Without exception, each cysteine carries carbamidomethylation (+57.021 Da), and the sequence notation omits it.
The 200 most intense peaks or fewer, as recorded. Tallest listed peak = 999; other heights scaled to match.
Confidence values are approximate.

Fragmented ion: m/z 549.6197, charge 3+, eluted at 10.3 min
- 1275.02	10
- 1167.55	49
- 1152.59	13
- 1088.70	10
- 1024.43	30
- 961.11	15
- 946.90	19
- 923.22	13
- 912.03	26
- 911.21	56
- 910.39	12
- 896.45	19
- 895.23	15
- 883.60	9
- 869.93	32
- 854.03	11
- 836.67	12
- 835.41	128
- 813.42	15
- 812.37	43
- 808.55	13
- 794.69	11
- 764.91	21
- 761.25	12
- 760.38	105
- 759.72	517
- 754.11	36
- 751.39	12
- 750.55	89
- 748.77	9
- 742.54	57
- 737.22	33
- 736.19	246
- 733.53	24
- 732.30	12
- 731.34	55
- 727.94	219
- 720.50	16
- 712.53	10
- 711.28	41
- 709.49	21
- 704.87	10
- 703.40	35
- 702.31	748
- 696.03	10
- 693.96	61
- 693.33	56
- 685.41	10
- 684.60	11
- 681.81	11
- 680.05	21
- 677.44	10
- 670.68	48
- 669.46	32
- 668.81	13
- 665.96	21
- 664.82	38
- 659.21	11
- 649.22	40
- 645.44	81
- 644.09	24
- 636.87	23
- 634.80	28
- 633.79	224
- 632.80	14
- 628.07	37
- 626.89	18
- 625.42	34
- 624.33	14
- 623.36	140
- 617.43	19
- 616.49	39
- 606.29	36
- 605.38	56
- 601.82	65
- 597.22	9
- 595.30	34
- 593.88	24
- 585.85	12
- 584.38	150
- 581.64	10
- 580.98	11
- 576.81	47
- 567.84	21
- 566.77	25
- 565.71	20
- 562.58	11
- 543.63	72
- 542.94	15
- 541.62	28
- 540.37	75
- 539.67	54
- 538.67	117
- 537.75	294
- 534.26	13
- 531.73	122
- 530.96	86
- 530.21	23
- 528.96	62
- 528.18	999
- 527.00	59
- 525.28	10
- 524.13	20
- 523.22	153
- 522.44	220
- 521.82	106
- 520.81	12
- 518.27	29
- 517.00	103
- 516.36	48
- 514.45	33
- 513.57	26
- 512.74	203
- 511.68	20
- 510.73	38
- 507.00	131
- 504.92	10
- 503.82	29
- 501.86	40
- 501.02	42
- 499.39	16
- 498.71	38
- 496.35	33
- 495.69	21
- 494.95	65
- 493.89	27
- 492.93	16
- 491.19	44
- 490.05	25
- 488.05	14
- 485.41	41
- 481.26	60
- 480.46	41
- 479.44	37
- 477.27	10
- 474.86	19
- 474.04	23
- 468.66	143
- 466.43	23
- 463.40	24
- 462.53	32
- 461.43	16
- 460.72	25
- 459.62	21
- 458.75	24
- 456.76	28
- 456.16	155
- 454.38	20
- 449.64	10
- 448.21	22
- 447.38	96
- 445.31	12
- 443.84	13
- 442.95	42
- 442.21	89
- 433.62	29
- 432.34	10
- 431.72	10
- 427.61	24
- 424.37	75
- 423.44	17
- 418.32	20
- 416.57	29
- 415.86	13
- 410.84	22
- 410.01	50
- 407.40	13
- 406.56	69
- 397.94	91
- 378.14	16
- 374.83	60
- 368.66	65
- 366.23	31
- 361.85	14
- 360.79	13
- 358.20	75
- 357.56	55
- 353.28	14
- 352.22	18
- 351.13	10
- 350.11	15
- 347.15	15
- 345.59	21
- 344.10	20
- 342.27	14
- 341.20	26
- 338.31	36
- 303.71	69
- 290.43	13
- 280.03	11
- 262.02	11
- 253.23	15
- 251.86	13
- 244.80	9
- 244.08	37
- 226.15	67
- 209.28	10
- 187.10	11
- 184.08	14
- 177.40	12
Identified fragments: 358.20 y3, 623.36 y5, 736.19 y6, 835.41 y7, 1167.55 y10, 584.38 y10++, 633.79 y11++, 759.72 y13++, 507.00 y13+++, 812.37 b7, 456.16 b8++, 1024.43 b9, 512.74 b9++, 645.44 b11++, 447.38 b8-H2O++, 468.66 y12+++ or b12+++, 702.31 y12++ or b12++, 624.33 y5 M+1, 737.22 y6 M+1, 813.42 b7 M+1
Call: KDHVANM[+15.9949]VLQHNPK, secure, 99%
Monoisotopic mass: 1645.8359 Da; Precursor error: +0.9 ppm; Explained intensity: 31%; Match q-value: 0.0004; Species: Trichococcus patagoniensis; Order not fixed by the main ion series: D2-H3, A5-M7, Q10-H11, N12-K14

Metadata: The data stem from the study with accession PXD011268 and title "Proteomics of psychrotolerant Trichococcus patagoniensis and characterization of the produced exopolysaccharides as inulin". This one is from Trichococcus patagoniensis. Recorded for this sample: strain: DSM 18806T; material: cells; treatment: growth at 30 °C; extract: French press lysate, in-gel tryptic digest; fraction: gel slice b. Proteolysis: trypsin. Run on LTQ Orbitrap, fragmented with CID. Fragments were measured at unit resolution, so match them within 0.5 m/z.